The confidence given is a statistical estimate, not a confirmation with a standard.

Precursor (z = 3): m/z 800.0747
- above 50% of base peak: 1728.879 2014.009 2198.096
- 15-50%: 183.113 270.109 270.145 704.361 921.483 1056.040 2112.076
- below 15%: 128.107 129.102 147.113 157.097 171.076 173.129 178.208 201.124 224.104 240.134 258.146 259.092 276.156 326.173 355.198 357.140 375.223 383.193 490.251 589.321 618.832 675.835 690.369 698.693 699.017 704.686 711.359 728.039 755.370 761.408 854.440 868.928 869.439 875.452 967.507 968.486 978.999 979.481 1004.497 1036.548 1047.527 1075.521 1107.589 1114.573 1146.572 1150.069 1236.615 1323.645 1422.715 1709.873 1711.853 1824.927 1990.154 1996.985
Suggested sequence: VTSPGDLPSRLEAAENATVDVEK (99%)
Modifications: none
Calculated monoisotopic mass: 2397.2023 Da
Mass error: -0.0 ppm
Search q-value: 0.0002
Order not fixed by the main ion series: P8-S9, R10-E12
What each peak is: 147.113 y1; 276.156 y2; 375.223 y3; 490.251 y4; 589.321 y5; 690.369 y6; 761.408 y7; 875.452 y8; 1004.497 y9; 1075.521 y10; 1146.572 y11; 1728.879 y16; 921.483 y17^2; 978.999 y18^2; 2014.009 y19; 1056.040 y20^2; 704.361 y20^3; 2198.096 y21; 1150.069 y22^2; 201.124 b2; 854.440 b9; 129.102 y1-18; 258.146 y2-18; 1711.853 y16-17; 1824.927 y17-17; 1996.985 y19-17; 1047.527 y20-17^2; 183.113 b2-18; 270.145 b3-18; 173.129 a2; 270.109 internal PGD; 326.173 internal DLP; 357.140 internal SPGD; 383.193 internal PGDL

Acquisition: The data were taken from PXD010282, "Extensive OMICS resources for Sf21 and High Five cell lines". Species listed for the study: Spodoptera frugiperda and Trichoplusia ni. The sample: strain: High Five; material: cells; extract: tryptic peptides, high pH reversed-phase prefractionated; method: MaxQuant Andromeda peak list, HCD FTMS. Protein cleavage by trypsin. Multiply charged fragments may be listed at their singly charged m/z, since the data were charge-deconvoluted.